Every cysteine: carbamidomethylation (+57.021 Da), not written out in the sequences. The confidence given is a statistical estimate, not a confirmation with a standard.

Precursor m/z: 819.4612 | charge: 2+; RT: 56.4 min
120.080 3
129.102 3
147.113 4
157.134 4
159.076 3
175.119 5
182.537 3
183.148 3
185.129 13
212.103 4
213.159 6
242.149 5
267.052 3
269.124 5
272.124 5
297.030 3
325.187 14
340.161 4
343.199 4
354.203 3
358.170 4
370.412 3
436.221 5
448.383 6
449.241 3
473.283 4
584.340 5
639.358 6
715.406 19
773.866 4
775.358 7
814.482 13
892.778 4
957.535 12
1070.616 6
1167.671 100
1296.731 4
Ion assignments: 1167.67 [y10], 715.41 [y6], 325.19 [b4-18], 814.48 [y7], 185.13 [b2], 957.54 [y8], 639.36 [y11-18(2+)], 1070.62 [y9], 213.16 [int VL], 584.34 [y10(2+)], 175.12 [y1], 242.15 [b3], 157.13 [a2], 343.20 [b4], 473.28 [y4], 358.17 [int AGTQ], 354.20 [int PLE[Methyl]], 159.08 [int GT]
What it could be: {"LAGTQPLE[Methyl]VLEAVQR": 0.90}
Mods: methylation on E8
Formula: C72H124N20O23
Precursor mass error: -4.3 ppm
Intensity explained: 75%
Cleavages seen: 10 of 14
Measured neutral mass: 1636.908 Da
Residues the ladder does not order: L1-A2, L10-E11, A12-Q14

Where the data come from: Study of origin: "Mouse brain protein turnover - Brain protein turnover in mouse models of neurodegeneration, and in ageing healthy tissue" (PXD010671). The sample under study is from Mus musculus. Sample conditions: medium: heavy lysine (13C6-lysine) diet. The proteins underwent trypsin digestion. Fragmentation by HCD; spectra measured on Q Exactive.